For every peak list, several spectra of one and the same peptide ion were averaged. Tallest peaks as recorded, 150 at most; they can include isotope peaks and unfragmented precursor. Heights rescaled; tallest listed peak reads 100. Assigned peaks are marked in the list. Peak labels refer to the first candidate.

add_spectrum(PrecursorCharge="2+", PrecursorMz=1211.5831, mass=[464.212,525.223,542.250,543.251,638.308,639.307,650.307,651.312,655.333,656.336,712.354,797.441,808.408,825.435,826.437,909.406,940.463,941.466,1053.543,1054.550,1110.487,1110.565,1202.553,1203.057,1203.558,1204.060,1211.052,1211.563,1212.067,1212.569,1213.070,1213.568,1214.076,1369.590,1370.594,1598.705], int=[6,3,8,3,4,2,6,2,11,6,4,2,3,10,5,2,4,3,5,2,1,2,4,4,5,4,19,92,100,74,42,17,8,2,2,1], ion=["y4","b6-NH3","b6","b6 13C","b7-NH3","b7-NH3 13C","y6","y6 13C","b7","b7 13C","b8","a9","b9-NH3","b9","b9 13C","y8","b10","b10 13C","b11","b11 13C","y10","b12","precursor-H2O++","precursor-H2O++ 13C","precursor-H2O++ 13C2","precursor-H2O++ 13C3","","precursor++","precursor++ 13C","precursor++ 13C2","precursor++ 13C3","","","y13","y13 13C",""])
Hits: {"AAGNEVIGIDLGTTNSC[+57.0215]VSVMEGK": "high"}
Mods: carbamidomethylation on C17 | Chemical formula: C99H168N28O38S2 | Calculated monoisotopic mass: 2421.1516 Da | Bonds covered: 11 of 23

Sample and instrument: Organism: Zea mays. Fragmentation was carried out by CID.